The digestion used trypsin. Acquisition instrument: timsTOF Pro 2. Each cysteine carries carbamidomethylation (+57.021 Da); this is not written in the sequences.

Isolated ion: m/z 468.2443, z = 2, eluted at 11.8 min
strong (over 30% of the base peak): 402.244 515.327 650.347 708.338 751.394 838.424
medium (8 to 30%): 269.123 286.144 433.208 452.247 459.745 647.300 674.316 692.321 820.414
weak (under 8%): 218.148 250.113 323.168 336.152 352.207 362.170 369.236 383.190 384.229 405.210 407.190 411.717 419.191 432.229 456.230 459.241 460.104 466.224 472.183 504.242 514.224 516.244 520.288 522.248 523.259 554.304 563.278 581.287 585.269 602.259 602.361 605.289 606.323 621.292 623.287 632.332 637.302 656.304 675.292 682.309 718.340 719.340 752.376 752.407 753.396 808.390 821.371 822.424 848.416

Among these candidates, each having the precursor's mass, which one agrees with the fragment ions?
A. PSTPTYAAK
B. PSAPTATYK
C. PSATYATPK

Pick A, PSTPTYAAK. Count of matched b and y ions: 8 for A, 2 for B and 3 for C.

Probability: 0.99
Peak labels:
y2 218.148
y4 452.247
y6 650.347
y7 751.394
y8 838.424
b4 383.190
b6 647.300
b7 718.340
y6-H2O 632.332
y8-H2O 820.414
b5-H2O 466.224
parent-H2O++ 459.241
internal TYA 336.152
internal PTY 362.170
internal TYAA 407.190
internal PTYA 433.208
internal PTYAA 504.242